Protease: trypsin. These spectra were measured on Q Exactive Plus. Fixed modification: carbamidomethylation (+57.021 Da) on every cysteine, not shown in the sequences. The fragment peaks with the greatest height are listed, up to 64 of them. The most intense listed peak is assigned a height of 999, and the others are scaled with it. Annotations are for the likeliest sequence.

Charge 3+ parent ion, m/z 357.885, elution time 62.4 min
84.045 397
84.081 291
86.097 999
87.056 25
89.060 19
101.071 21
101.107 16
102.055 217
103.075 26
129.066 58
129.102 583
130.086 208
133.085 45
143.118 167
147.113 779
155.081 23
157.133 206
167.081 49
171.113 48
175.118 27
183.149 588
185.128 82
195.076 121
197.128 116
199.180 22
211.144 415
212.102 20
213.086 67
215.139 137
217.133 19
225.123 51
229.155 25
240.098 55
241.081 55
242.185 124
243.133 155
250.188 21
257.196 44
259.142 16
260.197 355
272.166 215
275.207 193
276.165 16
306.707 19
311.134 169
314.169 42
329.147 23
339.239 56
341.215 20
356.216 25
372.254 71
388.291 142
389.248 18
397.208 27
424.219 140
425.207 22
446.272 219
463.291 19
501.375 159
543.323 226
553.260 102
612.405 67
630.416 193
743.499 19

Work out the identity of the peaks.
147.113  y1
275.207  y2
388.291  y3
501.375  y4
630.416  y5
743.499  y6
372.254  y6^2
329.147  b3
129.102  y1-18
130.086  y1-17
257.196  y2-18
612.405  y5-18
306.707  y5-18^2
463.291  y8-18^2
240.098  b2-18
241.081  b2-17
311.134  b3-18
424.219  b4-18
425.207  b4-17
553.260  b5-18
101.071  a1
314.169  EAL internal
356.216  LEL internal
84.045  immonium E-18
84.081  immonium K-17
86.097  immonium L/I
101.107  immonium K
102.055  immonium E

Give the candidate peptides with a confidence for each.
1. QEALELIKK (almost certain)

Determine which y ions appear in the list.
y1, y2, y3, y4, y5 and y6.

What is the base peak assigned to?
You are looking at immonium L/I at m/z 86.097, which corresponds to the immonium ion of leucine or isoleucine.